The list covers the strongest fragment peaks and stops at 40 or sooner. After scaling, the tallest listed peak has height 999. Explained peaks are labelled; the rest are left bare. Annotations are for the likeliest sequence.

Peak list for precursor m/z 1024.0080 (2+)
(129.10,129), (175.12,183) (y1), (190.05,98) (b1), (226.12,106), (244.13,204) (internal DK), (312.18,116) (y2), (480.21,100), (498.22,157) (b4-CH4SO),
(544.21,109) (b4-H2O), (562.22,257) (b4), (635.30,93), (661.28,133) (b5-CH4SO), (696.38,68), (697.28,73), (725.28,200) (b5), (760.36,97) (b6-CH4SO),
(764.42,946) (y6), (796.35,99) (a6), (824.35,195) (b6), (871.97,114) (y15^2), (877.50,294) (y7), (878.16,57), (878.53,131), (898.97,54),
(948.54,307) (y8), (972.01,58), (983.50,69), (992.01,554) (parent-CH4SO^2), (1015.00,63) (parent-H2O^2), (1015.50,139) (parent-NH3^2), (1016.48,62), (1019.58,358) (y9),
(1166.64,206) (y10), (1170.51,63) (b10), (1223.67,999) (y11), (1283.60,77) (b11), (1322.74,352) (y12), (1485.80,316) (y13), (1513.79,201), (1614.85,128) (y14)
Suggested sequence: (+42.01)-M(+15.99)DKEYVGFAALPNQLHR
Reliability: almost certain
Modified residues: acetylation on the N-terminus and oxidation on M1
Chemical formula: C91H139N25O27S
Error: +1.1 ppm
Backbone bonds with an ion: 13 of 16
Protein match: Septin-1 (SEPTIN1, Q8WYJ6)
Residues: 6-22
Organism: Homo sapiens
Order not shown by the fragments: P12-L15

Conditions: The biological material was derived from Homo sapiens. Fragmentation by HCD.